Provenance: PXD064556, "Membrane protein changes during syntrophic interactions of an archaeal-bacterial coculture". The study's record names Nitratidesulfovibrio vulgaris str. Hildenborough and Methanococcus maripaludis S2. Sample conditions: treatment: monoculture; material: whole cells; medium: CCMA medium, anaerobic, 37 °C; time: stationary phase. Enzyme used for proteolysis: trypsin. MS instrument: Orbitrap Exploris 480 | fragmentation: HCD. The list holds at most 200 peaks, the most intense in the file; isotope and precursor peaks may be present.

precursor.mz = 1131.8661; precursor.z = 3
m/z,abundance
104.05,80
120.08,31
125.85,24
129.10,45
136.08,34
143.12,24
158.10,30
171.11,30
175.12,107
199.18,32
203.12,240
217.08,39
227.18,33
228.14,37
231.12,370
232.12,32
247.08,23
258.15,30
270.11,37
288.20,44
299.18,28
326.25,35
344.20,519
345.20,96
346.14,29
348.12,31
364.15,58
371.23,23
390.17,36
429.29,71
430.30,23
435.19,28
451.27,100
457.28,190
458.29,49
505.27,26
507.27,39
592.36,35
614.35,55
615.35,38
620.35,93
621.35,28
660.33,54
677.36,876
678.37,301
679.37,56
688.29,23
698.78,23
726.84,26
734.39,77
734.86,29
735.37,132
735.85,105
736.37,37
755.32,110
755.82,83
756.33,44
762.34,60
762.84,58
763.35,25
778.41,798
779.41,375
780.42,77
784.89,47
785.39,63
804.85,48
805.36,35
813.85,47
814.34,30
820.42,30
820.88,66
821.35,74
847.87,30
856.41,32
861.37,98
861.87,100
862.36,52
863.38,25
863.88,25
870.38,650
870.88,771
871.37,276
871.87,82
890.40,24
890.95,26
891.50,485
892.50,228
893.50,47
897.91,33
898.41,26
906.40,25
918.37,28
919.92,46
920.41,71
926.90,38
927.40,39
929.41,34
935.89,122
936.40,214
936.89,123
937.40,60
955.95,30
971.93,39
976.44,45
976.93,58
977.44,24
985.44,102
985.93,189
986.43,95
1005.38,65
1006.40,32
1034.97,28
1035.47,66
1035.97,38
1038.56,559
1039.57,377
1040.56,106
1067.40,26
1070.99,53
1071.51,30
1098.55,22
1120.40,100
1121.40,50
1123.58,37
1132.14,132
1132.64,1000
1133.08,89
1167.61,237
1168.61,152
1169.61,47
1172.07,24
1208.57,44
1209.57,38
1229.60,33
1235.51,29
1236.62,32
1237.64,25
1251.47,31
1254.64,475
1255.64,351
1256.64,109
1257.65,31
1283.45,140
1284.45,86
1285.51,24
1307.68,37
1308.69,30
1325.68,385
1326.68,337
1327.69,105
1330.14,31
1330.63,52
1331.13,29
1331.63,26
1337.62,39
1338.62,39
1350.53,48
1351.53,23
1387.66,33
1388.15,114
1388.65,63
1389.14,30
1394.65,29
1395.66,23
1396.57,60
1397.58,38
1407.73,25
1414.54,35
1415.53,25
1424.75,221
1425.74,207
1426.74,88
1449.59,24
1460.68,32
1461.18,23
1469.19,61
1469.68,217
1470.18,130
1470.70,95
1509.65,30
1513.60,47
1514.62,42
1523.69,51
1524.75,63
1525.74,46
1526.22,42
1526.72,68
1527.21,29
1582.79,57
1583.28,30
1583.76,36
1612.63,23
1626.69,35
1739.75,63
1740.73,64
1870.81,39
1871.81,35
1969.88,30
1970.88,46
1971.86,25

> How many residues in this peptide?
A total of 29 residues.

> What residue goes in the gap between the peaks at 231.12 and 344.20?
Taking the difference yields 113.08, in agreement with leucine or isoleucine (L/I), residue mass 113.08.

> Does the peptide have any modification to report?
None.

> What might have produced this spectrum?
1) MVLLYDSDDREGETDMVVASEFITPEYIR 0.99

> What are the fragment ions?
104.05 (imm M), 120.08 (imm F), 136.08 (imm Y), 143.12 (int VA-CO), 171.11 (int VA), 175.12 (y_1), 199.18 (int LL-CO), 203.12 (a_2), 217.08 (int TD), 227.18 (int LL), 231.12 (b_2), 232.12 (b_2 M+1), 247.08 (int DM), 258.15 (int VAS), 288.20 (y_2), 326.25 (int VLL), 344.20 (b_3), 345.20 (b_3 M+1), 346.14 (int DMV), 348.12 (int TDM), 364.15 (int SEF), 390.17 (int PEY), 429.29 (a_4), 430.30 (a_4 M+1), 435.19 (int ASEF), 451.27 (y_3), 457.28 (b_4), 458.29 (b_4 M+1), 505.27 (int LLYD), 592.36 (a_5), 620.35 (b_5), 621.35 (b_5 M+1), 660.33 (y_5-NH3), 677.36 (y_5), 678.37 (y_5 M+1), 679.37 (y_5 M+2), 735.37 (b_6), 736.37 (b_6 M+1), 762.34 (b_13²⁺), 762.84 (b_13²⁺ M+1), 778.41 (y_6), 779.41 (y_6 M+1), 780.42 (y_6 M+2), 861.37 (b_15-H2O²⁺), 861.87 (b_15-H2O²⁺ M+1), 870.38 (b_15²⁺), 870.88 (b_15²⁺ M+1), 871.37 (b_15²⁺ M+2), 871.87 (b_15²⁺ M+3), 891.50 (y_7), 892.50 (y_7 M+1), 893.50 (y_7 M+2), 926.90 (b_16-H2O²⁺), 927.40 (b_16-H2O²⁺ M+1), 935.89 (b_16²⁺), 936.40 (b_16²⁺ M+1), 936.89 (b_16²⁺ M+2), 937.40 (b_16²⁺ M+3), 976.93 (b_17-NH3²⁺), 985.44 (b_17²⁺), 985.93 (b_17²⁺ M+1), 986.43 (b_17²⁺ M+2), 1034.97 (b_18²⁺), 1035.47 (b_18²⁺ M+1), 1035.97 (b_18²⁺ M+2), 1038.56 (y_8), 1039.57 (y_8 M+1), 1040.56 (y_8 M+2), 1167.61 (y_9), 1168.61 (y_9 M+1), 1169.61 (y_9 M+2), 1208.57 (b_10), 1209.57 (b_10 M+1), 1236.62 (y_10-H2O), 1254.64 (y_10), 1255.64 (y_10 M+1), 1256.64 (y_10 M+2), 1257.65 (y_10 M+3), 1307.68 (y_11-H2O), 1308.69 (y_11-H2O M+1), 1325.68 (y_11), 1326.68 (y_11 M+1), 1327.69 (y_11 M+2), 1337.62 (b_11), 1394.65 (b_12), 1395.66 (b_12 M+1), 1407.73 (y_12-NH3), 1424.75 (y_12), 1425.74 (y_12 M+1), 1426.74 (y_12 M+2), 1739.75 (b_15), 1870.81 (b_16), 1871.81 (b_16 M+1), 1969.88 (b_17), 1970.88 (b_17 M+1)

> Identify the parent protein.
3,4-dihydroxy-2-butanone 4-phosphate synthase (ribB, Q6M0T5, Methanococcus maripaludis), residues 36 to 64.